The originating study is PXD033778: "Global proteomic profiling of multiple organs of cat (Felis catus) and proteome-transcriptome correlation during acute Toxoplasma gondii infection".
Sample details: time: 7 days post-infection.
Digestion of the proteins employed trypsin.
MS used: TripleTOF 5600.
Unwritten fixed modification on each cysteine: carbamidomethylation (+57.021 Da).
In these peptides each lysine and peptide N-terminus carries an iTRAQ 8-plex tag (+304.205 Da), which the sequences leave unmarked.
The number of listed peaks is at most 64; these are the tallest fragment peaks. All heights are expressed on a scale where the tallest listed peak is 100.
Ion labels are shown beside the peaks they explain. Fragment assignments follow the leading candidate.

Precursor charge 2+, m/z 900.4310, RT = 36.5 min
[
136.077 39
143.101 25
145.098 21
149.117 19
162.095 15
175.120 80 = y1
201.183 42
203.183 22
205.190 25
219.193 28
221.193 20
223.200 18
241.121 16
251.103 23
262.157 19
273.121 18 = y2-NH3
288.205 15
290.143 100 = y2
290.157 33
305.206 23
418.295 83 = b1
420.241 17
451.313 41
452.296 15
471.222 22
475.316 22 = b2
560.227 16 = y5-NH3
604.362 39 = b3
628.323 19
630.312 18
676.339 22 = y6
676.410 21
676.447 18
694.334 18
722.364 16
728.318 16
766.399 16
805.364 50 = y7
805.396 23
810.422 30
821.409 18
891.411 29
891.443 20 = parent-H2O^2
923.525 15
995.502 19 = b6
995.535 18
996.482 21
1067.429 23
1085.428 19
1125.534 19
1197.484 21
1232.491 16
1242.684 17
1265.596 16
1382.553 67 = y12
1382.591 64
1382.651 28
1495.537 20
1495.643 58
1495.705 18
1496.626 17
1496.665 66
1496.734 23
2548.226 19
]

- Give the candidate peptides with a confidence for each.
  LGEEFDEVTADDR, high, 99%

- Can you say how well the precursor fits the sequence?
  Theoretical m/z 900.4337; mass error -3.0 ppm.

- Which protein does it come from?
  Cytosolic fatty-acid binding proteins domain-containing protein (FABP4, A0ABI7W7X0), residues 67 to 79.

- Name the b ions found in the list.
  b1, b2, b3 and b6.

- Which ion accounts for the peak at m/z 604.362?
  The signal at m/z 604.362 corresponds to b3, namely the first 3 residues (LGE), charge 1+.